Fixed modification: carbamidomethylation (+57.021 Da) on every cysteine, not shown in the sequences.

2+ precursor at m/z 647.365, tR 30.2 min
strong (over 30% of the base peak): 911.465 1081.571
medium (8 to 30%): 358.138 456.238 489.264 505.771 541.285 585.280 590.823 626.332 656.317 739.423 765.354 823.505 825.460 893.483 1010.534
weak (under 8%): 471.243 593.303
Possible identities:
  IVAVGDLHGDLGK: secure
Modified residues: none | Theoretical neutral mass: 1292.7089 Da | Matched intensity: 68% | Protein match: Shewanella-like protein phosphatase 1 (SLP1, Q8L774) | Position in protein: 59-71 | Organism: Arabidopsis thaliana | Observed mass: 1292.715 Da
Peak labels: 489.26 is y5, 626.33 is y6 +H, 739.42 is y7 +L, 911.47 is y9 +GD, 456.24 is y9++, 1010.53 is y10 +V, 505.77 is y10++, 1081.57 is y11 +A, 541.29 is y11++, 590.82 is y12++ +V

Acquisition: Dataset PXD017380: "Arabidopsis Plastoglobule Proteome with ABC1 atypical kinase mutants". The sample was obtained from Arabidopsis thaliana. The sample: strain: Col-0; time: 2.5 weeks growth; medium: soil, 16 hour photoperiod. Proteins were digested with trypsin. Measured on Q Exactive.